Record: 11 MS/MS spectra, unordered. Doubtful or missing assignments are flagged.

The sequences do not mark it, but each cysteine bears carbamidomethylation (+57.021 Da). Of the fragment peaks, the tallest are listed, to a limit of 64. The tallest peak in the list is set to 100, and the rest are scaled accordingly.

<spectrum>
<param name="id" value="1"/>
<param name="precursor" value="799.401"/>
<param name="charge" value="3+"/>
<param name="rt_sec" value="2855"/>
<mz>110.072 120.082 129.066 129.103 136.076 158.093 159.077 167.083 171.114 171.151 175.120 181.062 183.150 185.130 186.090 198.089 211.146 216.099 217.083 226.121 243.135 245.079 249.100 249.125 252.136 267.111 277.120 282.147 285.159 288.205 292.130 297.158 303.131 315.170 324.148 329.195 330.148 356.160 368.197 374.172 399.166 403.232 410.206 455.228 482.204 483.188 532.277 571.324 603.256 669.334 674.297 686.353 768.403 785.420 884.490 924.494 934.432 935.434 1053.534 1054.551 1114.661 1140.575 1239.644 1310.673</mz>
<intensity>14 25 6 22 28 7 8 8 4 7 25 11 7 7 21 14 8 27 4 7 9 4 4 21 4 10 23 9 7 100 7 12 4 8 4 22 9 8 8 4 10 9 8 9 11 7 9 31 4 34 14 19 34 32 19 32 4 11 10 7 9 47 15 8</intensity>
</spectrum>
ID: ASSQVALEN[+0.9840]ANAVSEGVVHEDLR - tentative; alternatively ASSQVALENAN[+0.9840]AVSEGVVHEDLR - speculative; alternatively ASSQVALENANAVSEGVVHEDLR with an M+1 precursor - speculative
Peak annotations under the best match:
mz,ion
288.205,y2
1140.575,y10
768.403,y6
669.334,y5
924.494,y8
175.120,y1
1239.644,y11
110.072,imm(H)
297.158,internal-SQV-H2O
1053.534,y9
532.277,y4
455.228,b5-H2O
403.232,y3
356.160,b4-H2O
315.170,internal-SQV
159.077,b2
1310.673,y12
158.093,y1-NH3
285.159,internal-NAV
303.131,internal-SSQ
374.172,b4

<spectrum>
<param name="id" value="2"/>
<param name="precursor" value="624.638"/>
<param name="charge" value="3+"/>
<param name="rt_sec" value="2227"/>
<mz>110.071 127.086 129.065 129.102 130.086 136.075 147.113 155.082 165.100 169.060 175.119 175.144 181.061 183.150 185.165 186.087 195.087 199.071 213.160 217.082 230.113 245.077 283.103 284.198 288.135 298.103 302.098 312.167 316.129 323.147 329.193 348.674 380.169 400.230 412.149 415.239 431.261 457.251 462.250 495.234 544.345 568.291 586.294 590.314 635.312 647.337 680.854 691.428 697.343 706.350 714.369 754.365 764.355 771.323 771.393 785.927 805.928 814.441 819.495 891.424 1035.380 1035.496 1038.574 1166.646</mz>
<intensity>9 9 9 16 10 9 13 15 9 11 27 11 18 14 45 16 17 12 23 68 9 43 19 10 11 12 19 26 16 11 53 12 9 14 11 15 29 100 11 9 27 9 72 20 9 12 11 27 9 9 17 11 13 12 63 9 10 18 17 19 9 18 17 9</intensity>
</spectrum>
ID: DEGPIGHQGPIGQEGAPGR - good
Peak annotations:
mz,ion
457.251,y5
586.294,y6
217.082,a2
329.193,y3
245.077,b2
175.119,y1
312.167,y3-NH3
302.098,b3
400.230,y4
348.674,y7-H2O++
323.147,internal-GHQ
380.169,internal-GHQG
110.071,imm(H)
165.100,y3++

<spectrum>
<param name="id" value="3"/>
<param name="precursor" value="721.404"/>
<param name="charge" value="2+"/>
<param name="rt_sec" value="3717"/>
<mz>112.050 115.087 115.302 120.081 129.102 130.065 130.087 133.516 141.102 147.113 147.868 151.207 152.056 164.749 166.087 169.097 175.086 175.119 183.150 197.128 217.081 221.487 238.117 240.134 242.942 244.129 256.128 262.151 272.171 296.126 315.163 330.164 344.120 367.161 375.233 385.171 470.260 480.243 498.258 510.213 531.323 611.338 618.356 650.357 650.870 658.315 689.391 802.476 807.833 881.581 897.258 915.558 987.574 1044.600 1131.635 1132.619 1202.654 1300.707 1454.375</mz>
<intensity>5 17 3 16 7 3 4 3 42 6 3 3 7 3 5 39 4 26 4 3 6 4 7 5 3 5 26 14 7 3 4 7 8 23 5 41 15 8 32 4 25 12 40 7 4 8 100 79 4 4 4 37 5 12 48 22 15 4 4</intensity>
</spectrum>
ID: [+43.0058]-VPASELLASGVLSR - firm
Peak annotations:
mz,ion
689.391,y7
802.476,y8
1131.635,y11
141.102,internal-PA-CO
385.171,internal-PASE
618.356,y6
169.097,internal-PA
915.558,y9
498.258,internal-PASEL
256.128,internal-PAS
175.119,y1
531.323,y5
115.087,a1
262.151,y2
1044.600,y10
611.338,internal-PASELL
238.117,internal-PAS-H2O
330.164,internal-SEL
217.081,internal-SE
375.233,y3
240.134,b2
244.129,internal-SGV
315.163,internal-ASGV

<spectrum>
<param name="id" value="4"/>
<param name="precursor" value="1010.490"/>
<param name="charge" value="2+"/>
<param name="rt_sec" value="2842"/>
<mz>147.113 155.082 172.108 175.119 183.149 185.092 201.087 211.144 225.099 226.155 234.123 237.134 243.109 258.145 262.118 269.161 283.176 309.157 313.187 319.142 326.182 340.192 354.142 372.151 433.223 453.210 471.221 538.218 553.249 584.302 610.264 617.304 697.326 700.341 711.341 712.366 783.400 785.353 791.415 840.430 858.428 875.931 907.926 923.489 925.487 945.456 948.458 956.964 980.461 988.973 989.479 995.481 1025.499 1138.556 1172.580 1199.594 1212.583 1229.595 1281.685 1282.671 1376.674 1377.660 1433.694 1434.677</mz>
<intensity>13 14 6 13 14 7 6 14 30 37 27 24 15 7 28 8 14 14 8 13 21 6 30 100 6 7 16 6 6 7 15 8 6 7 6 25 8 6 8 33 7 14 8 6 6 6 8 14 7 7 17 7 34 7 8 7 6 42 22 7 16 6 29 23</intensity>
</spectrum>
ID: [+43.0058]-NFGPKGFGFGQGAGALVHSE - fair; alternatively NFGPK[+43.0058]GFGFGQGAGALVHSE - speculative
Peak annotations under the best match:
mz,ion
372.151,y3
1229.595,y13
1025.499,y11
840.430,y9
354.142,y3-H2O
1433.694,y15
262.118,internal-GFG
712.366,y7
471.221,y4
1376.674,y14
243.109,internal-GQG
283.176,internal-GPK
313.187,internal-AGAL
783.400,y8
1172.580,y12
584.302,y5
995.481,b9
453.210,y4-H2O
858.428,y18++
1212.583,y13-NH3

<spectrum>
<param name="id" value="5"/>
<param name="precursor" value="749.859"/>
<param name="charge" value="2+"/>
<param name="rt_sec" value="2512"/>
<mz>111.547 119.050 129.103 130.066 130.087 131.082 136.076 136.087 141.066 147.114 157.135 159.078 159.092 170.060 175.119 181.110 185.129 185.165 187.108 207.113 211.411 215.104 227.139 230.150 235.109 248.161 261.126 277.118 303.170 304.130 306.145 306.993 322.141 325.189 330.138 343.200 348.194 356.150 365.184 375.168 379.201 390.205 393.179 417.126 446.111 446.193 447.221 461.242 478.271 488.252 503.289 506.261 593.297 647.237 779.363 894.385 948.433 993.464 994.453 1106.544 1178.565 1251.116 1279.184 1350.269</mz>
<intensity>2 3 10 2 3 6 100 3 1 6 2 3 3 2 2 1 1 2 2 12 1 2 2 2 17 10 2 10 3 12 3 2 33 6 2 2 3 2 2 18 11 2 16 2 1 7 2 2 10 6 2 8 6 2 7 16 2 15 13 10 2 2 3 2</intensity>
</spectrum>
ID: SAYALVDADDVMTK - firm
Peak annotations:
mz,ion
136.076,imm(Y)
322.141,b3
375.168,b4-H2O
235.109,internal-AY
393.179,b4
894.385,y8
993.464,y9
304.130,b3-H2O
207.113,internal-AY-CO
379.201,y3
1106.544,y10
248.161,y2
478.271,y4
129.103,y1-H2O
506.261,b5
779.363,y7
593.297,y5
147.114,y1
488.252,b5-H2O
131.082,a2
130.087,y1-NH3
306.145,internal-AYA
159.078,b2
348.194,internal-YAL
230.150,y2-H2O
417.126,internal-DADD
215.104,internal-VD
365.184,a4
461.242,y4-NH3
157.135,internal-AL-CO
187.108,internal-VD-CO
185.129,internal-AL
141.066,b2-H2O

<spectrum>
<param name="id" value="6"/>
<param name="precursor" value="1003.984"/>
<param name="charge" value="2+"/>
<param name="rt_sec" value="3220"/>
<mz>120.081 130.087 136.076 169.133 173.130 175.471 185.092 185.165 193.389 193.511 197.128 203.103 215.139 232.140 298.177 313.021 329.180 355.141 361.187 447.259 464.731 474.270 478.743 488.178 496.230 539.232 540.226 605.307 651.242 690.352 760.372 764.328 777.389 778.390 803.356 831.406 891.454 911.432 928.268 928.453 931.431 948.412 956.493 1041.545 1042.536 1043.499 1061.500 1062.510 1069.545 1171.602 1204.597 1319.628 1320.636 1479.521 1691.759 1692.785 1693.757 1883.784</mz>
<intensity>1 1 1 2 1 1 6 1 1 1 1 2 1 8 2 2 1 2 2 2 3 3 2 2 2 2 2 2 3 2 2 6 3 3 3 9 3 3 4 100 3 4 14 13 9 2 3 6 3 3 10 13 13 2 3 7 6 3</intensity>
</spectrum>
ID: [+42.0106]-TLCGTLDYLPPEMIEGR - firm
Peak annotations:
mz,ion
928.453,y8
1041.545,y9
1320.636,y11 isotope
1319.628,y11
1204.597,y10
831.406,y7
232.140,y2
948.412,b8-H2O
464.731,y8++
474.270,y4
911.432,y8-NH3
1061.500,b9-H2O
803.356,b7
605.307,y5
361.187,y3
215.139,internal-TL
136.076,imm(Y)
197.128,internal-TL-H2O

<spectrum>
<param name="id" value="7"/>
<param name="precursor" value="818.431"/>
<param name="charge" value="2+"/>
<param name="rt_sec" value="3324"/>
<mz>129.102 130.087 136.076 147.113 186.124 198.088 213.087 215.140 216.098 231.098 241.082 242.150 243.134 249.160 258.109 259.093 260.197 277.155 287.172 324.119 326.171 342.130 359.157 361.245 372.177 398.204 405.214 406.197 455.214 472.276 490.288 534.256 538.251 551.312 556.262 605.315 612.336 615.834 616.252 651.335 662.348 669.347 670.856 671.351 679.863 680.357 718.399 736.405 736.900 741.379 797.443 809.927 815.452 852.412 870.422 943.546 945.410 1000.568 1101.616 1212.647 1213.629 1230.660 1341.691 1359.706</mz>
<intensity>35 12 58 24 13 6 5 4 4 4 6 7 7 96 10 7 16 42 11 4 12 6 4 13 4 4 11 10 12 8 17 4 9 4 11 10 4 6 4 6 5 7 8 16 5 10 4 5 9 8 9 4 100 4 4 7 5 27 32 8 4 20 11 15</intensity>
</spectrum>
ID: YLQETGKPLDETLK with an M+1 precursor - tentative; alternatively YLQ[+0.9840]ETGKPLDETLK - speculative
Peak annotations under the best match:
mz,ion
815.452,y7
249.160,a2
136.076,imm(Y)
277.155,b2
129.102,y1-H2O
1101.616,y10
1000.568,y9
147.113,y1
1230.660,y11
490.288,y4
260.197,y2
671.351,y12-NH3++
186.124,internal-GK
361.245,y3
455.214,internal-PLDE
130.087,y1-NH3
326.171,internal-PLD
287.172,internal-TGK
405.214,b3
556.262,internal-PLDET
1341.691,y12-NH3
258.109,internal-QE
605.315,y5
736.900,y13++ isotope
797.443,y7-H2O
472.276,y8++
1212.647,y11-H2O
670.856,y12-H2O++
669.347,internal-PLDETL
943.546,y8
242.150,internal-LQ
615.834,y11++
736.405,y13++
679.863,y12++
213.087,internal-ET-H2O
534.256,b4
359.157,internal-QET
1213.629,y11-NH3
215.140,internal-TL
231.098,internal-ET
718.399,y6
551.312,y10++

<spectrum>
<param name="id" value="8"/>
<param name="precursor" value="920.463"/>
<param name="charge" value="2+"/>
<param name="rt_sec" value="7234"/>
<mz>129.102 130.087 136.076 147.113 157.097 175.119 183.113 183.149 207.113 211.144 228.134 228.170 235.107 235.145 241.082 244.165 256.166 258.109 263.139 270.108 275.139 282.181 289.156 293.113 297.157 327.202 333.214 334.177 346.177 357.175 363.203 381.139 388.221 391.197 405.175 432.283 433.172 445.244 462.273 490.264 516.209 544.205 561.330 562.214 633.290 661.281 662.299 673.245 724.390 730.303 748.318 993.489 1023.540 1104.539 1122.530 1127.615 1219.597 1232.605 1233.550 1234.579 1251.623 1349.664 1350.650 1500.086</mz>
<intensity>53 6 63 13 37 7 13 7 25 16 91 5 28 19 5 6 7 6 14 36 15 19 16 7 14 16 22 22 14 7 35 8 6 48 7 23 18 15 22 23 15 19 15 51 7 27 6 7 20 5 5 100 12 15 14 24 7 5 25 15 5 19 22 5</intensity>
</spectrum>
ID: GVAYVVQEPGDYEVSVK with an M+1 precursor - good
Peak annotations:
mz,ion
993.489,y9
228.134,b3
136.076,imm(Y)
129.102,a2
562.214,internal-PGDYE
391.197,b4
157.097,b2
270.108,internal-PGD
363.203,a4
235.107,internal-AY
661.281,internal-PGDYEV
1233.550,y11-NH3
207.113,internal-AY-CO
490.264,b5
432.283,y4
334.177,internal-VAY
462.273,a5
333.214,y3
724.390,y6
235.145,internal-YV-CO
1349.664,y12
433.172,internal-PGDY
327.202,internal-VVQ
561.330,y5
1122.530,y10
263.139,internal-YV
147.113,y1
357.175,internal-VQE
293.113,internal-YE
130.087,y1-NH3
258.109,internal-QE
228.170,y2-H2O

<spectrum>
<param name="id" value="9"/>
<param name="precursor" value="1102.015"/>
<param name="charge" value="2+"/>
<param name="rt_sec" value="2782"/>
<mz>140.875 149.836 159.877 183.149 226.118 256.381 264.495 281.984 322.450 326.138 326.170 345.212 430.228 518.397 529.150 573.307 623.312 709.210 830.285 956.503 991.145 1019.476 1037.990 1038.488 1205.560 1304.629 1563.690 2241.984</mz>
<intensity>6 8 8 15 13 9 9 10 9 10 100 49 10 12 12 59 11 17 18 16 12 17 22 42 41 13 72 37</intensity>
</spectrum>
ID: GAPLDSVGSDVWSTEEPMPTK - good
Peak annotations:
mz,ion
326.170,internal-PLD
1563.690,y14
573.307,y5
345.212,y3
1038.488,y19++ isotope
1205.560,y10
1037.990,y19++
1019.476,y9
1304.629,y11
226.118,b3

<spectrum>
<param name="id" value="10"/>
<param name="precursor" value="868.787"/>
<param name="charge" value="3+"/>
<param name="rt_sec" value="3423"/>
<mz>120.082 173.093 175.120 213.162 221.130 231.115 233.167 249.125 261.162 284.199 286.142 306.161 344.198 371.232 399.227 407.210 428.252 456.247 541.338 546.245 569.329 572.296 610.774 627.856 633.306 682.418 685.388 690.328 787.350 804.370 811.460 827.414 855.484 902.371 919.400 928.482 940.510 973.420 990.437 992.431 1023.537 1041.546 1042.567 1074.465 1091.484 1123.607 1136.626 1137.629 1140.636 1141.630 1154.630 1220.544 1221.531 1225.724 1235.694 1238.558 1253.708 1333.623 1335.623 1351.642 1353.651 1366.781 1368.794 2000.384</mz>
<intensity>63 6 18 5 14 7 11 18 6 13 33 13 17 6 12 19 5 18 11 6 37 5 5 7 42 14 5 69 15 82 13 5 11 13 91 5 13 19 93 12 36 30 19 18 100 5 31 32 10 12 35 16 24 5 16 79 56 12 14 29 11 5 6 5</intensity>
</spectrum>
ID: IGDLGLLEETLVIFTADNGPETMR - firm
Peak annotations:
mz,ion
1091.484,y10
990.437,y9
919.400,y8
804.370,y7
1238.558,y11
690.328,y6
120.082,imm(F)
1253.708,b12
633.306,y5
569.329,b6
1023.537,b10-H2O
1154.630,b11
286.142,b3
1137.629,b11-H2O isotope
1136.626,b11-H2O
1041.546,b10
1351.642,y12
1221.531,y11-NH3
973.420,y9-NH3
407.210,y3
175.120,y1
249.125,internal-FT
456.247,b5
1074.465,y10-NH3
1235.694,b12-H2O
1220.544,y11-H2O
787.350,y7-NH3
221.130,internal-FT-CO
682.418,b7
284.199,internal-LGL
902.371,y8-NH3
306.161,y2
940.510,b9
811.460,b8
1333.623,y12-H2O
399.227,b4
541.338,a6
233.167,internal-IF-CO
231.115,internal-FT-H2O
261.162,internal-IF
173.093,internal-TA
546.245,y10++
371.232,a4
428.252,a5
610.774,y11-H2O++
1366.781,b13
213.162,internal-LV

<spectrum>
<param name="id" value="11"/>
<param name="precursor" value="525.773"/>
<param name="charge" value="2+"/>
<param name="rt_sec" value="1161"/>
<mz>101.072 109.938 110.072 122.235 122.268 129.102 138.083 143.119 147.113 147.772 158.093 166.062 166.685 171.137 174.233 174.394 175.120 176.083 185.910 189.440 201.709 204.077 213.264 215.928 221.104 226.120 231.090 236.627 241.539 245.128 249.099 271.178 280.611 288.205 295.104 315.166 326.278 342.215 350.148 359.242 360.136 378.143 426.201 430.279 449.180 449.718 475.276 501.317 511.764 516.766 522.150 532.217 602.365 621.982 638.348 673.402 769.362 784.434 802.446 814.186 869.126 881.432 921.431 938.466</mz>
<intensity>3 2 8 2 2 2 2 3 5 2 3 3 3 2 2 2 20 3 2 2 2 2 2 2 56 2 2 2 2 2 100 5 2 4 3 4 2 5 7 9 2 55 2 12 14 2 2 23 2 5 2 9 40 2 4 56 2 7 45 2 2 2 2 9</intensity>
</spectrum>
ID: [-17.0265]-QHEATAAALR - firm
Peak annotations:
mz,ion
249.099,b2
221.104,a2
673.402,y7
378.143,b3
802.446,y8
602.365,y6
501.317,y5
175.120,y1
449.180,b4
430.279,y4
359.242,y3
532.217,b5-H2O
110.072,imm(H)
350.148,a3
784.434,y8-H2O
516.766,p-H2O++
342.215,y3-NH3
271.178,y2-NH3
288.205,y2
315.166,internal-ATAA
158.093,y1-NH3
101.072,imm(Q)
360.136,b3-H2O
231.090,b2-H2O

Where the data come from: Derived from Homo sapiens. The fragmentation method was HCD.